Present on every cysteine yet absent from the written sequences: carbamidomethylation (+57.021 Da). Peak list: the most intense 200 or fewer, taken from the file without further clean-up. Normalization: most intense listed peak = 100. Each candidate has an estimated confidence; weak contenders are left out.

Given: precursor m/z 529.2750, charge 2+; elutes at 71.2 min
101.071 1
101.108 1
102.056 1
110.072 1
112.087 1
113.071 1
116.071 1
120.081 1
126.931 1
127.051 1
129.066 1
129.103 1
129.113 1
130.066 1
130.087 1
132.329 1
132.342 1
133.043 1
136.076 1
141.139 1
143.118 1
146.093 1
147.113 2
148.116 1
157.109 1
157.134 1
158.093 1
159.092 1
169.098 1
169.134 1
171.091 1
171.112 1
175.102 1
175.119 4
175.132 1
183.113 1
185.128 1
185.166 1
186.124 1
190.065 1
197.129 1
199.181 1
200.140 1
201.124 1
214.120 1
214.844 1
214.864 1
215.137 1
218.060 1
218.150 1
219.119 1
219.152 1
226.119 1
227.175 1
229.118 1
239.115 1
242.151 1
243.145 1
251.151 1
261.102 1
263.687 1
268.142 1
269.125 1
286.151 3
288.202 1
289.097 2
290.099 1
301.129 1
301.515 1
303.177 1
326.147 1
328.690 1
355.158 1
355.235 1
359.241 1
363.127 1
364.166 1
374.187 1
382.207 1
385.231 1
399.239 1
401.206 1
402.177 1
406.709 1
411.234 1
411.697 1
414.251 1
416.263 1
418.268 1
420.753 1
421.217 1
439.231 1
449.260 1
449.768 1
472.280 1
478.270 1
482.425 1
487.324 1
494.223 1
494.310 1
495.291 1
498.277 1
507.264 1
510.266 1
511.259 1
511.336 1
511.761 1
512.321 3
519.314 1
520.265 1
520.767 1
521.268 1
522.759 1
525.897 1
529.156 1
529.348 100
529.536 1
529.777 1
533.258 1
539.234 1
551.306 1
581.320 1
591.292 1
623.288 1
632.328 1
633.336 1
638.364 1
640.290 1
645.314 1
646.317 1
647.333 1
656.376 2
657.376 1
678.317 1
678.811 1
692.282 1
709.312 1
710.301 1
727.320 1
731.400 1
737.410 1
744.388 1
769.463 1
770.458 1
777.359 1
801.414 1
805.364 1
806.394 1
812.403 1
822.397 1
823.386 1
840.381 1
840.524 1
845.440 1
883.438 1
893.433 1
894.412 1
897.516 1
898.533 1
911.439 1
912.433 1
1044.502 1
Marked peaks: 147.113: y1 +K | 218.150: y2 +A | 418.268: y4 +SI | 519.314: y5 +T | 656.376: y6 +H | 328.690: y6²⁺ | 769.463: y7 +I | 385.231: y7²⁺ | 420.753: y8²⁺ +A | 897.516: y9 +G | 449.260: y9²⁺ | 218.060: b2 +CG | 289.097: b3 +A | 402.177: b4 +I | 539.234: b5 +H | 640.290: b6 +T | 727.320: b7 +S | 364.166: b7²⁺ | 911.439: b9 +IA | 129.103: y1-H2O | 130.087: y1-NH3 | 200.140: y2-H2O | 201.124: y2-NH3 | 251.151: y5-H2O²⁺ | 638.364: y6-H2O | 709.312: b7-H2O | 355.158: b7-H2O²⁺ | 822.397: b8-H2O | 411.697: b8-H2O²⁺ | 893.433: b9-H2O | 133.043: a1 | 190.065: a2 | 261.102: a3 | 374.187: a4 | 520.265: precursor-H2O²⁺ | 520.767: precursor-NH3²⁺ | 242.151: int GAI | 326.147: int HTS | 439.231: int IHTS | 101.108: immonium K | 110.072: immonium H | 148.116: y1 M+1 | 219.152: y2 M+1 | 290.099: b3 M+1 | 521.268: precursor-NH3²⁺ M+1 | 657.376: y6 M+1
Match: CGAIHTSIAK (confidence 0.99)
Mods: only the fixed ones; Elemental formula: C44H76N14O14S; Calculated mass: 1056.5386 Da; From protein: ATP synthase subunit gamma (ATP5C1, A0A8V0XSQ1); Organism: Gallus gallus

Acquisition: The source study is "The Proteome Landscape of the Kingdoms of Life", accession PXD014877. Sample conditions: organism: Gallus gallus; fraction: high-pH fraction 7. The protein sample was treated with trypsin for digestion. For these measurements the instrument was Q Exactive and fragmentation was done by HCD.